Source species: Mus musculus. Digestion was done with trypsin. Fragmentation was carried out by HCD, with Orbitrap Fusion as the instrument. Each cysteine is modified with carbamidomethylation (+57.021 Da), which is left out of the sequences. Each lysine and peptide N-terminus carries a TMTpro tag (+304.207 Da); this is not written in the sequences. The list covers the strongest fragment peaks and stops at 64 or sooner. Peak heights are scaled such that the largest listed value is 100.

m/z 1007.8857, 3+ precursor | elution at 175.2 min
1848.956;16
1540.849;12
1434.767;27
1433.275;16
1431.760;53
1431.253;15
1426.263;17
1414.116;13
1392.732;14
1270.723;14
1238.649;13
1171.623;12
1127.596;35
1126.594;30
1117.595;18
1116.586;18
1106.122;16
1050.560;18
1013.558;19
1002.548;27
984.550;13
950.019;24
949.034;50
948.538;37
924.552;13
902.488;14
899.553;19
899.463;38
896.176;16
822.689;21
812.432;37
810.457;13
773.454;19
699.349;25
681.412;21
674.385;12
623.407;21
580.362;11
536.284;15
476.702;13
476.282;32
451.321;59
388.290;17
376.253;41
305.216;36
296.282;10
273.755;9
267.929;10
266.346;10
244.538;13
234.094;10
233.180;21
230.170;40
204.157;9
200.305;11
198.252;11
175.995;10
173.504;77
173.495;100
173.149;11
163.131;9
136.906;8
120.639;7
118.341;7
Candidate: ACYLSINPQKDEALETEK
How sure: confident
Mods: only the fixed ones
Formula: C114[13C]21H220N26[15N]6O42S
Calculated monoisotopic mass: 3020.6310 Da
Share of listed intensity explained: 35%
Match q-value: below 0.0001
Neutral mass: 3020.635 Da
Fragment assignments:
  305.216 tag ion
  376.253 b1+
  451.321 y1+
  536.284 b2+
  580.362 y2+
  681.412 y3+
  699.349 b3+
  810.457 y4+
  812.432 b4+
  899.463 b5+
  948.538 y11++
  949.034 y11++ 13C
  950.019 b11++
  1126.594 b7+
  1127.596 b7+ 13C
  1238.649 y8+
Further peaks fit a co-eluting peptide: GNPTVEVDLYTAK (2+), giving b2+ 476.282, y3+ 623.407, b4+ 674.385, b5+ 773.454, y5+ 899.553, b6+ 902.488, b8+ 1116.586, b10+ 1392.732